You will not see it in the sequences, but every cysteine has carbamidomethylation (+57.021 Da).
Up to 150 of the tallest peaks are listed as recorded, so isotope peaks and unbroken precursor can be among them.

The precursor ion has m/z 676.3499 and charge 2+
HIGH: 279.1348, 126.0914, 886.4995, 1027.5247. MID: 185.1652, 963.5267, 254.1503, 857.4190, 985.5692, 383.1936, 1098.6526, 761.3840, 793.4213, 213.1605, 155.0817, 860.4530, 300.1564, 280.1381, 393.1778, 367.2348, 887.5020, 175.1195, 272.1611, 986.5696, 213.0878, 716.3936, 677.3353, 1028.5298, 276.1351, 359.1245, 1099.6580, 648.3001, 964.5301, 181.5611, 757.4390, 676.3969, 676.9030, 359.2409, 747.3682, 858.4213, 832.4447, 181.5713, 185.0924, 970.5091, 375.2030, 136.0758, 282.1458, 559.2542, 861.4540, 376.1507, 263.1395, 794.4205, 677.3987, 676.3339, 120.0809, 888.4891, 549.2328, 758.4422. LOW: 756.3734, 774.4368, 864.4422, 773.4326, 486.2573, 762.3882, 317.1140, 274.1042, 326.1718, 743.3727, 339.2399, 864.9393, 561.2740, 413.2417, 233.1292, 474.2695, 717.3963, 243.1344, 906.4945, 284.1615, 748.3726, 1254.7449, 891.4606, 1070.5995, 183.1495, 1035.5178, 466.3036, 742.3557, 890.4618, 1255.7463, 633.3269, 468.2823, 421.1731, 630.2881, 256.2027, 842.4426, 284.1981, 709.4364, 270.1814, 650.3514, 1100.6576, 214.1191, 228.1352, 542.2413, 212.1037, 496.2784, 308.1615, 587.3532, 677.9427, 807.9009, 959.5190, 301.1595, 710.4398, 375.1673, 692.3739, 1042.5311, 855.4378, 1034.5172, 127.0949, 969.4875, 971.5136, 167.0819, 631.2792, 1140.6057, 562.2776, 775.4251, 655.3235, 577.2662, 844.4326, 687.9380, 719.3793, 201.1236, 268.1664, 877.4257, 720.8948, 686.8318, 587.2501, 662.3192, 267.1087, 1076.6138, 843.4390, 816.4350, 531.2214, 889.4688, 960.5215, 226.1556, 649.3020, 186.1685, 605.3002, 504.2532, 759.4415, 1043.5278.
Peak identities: y2 +PY (279.1348); y3 +N (393.1778); y6 +QVV (719.3793); b2 +VL (213.1605); b5 +SGE (486.2573); b6 +F (633.3269); b7 +Q (761.3840); b8 +V (860.4530); b9 +V (959.5190); y3-H2O (375.1673); y3-NH3 (376.1507); b7-H2O (743.3727); b8-H2O (842.4426); a2 (185.1652); int. SGE (274.1042); int. FQV (375.2030); int. SGEF (421.1731); int. FQVV (474.2695); immonium F (120.0809); immonium Y (136.0758); a2 13C (186.1685); y2 13C (280.1381); b7 13C (762.3882); b8-H2O 13C (843.4390); b8 13C (861.4540); b9 13C (960.5215)
First choice: VLSGEFQVVNPY
Certainty: very strong
Calculated mass: 1350.6820 Da
Mass error: +2.4 ppm
Share of listed intensity explained: 26%
Termini: one end was not made by the enzyme
Residues the ladder does not order: V1-L2, S3-E5, P11-Y12

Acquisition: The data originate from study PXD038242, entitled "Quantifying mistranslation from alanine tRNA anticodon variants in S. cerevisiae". Sample: Saccharomyces cerevisiae. Sample details: material: cells; medium: medium lacking leucine and uracil. Peptides were produced with trypsin as the protease. Acquisition: HCD on Orbitrap Eclipse.